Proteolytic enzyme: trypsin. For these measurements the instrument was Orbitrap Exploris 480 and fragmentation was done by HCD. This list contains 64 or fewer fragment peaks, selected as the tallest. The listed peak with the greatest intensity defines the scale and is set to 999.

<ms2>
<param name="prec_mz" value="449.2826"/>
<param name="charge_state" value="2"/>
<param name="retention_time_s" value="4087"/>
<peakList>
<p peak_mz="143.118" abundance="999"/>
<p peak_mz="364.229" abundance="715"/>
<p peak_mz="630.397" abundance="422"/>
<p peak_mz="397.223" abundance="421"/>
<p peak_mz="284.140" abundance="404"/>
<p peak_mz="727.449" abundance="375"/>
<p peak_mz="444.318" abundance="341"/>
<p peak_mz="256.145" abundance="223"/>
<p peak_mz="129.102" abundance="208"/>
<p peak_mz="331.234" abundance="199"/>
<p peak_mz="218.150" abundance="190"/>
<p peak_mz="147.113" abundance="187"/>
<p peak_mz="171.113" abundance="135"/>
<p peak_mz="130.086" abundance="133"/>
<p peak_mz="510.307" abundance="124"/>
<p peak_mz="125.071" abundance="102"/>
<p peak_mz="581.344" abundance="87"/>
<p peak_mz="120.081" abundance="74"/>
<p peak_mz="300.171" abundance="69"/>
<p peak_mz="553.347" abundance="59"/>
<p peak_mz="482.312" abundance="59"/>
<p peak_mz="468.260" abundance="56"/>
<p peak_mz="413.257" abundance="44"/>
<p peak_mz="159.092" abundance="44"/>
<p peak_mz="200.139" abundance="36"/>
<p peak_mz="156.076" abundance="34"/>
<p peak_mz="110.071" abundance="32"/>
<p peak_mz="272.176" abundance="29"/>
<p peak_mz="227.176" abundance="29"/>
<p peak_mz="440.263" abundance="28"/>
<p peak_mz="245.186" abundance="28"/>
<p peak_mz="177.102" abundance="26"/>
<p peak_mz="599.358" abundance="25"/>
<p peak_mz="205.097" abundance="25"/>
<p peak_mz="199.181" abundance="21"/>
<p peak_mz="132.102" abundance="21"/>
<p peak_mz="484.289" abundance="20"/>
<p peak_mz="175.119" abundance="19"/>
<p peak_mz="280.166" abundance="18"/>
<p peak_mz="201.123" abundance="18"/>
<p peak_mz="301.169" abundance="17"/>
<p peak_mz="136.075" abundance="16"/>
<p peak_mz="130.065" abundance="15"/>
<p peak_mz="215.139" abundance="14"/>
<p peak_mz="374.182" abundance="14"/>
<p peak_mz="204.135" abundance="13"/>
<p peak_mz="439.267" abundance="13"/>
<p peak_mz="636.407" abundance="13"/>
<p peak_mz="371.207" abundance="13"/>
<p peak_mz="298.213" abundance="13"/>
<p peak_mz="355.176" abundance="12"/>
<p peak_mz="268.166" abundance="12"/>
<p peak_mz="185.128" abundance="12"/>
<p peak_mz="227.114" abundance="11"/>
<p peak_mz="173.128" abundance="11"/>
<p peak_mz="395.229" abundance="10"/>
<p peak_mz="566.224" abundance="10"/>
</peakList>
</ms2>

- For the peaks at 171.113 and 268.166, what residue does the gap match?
  Measured gap 97.053 versus residue mass 97.053: a match to proline (P).

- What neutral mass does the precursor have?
  Multiplying (m/z − 1.00728) by 2 gives a neutral mass of 896.551 Da.

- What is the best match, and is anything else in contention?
  1) GLPWLLAK, 0.99

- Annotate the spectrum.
  - y1-H2O, 129.102
- y1-NH3, 130.086
- a2, 143.118
- y1, 147.113
- immonium W, 159.092
- b2, 171.113
- LA internal, 185.128
- LL-CO internal, 199.181
- y2-H2O, 200.139
- y2-NH3, 201.123
- y2, 218.150
- LL internal, 227.176
- PW-CO internal, 256.145
- b3, 268.166
- WL-CO internal, 272.176
- PW internal, 284.140
- LLA internal, 298.213
- WL internal, 300.171
- y3, 331.234
- y6 2+, 364.229
- LPW internal, 397.223
- WLL internal, 413.257
- y4, 444.318
- WLLA internal, 484.289
- LPWL internal, 510.307
- PWLLA internal, 581.344
- y5, 630.397
- y6, 727.449

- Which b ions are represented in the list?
  b2 and b3.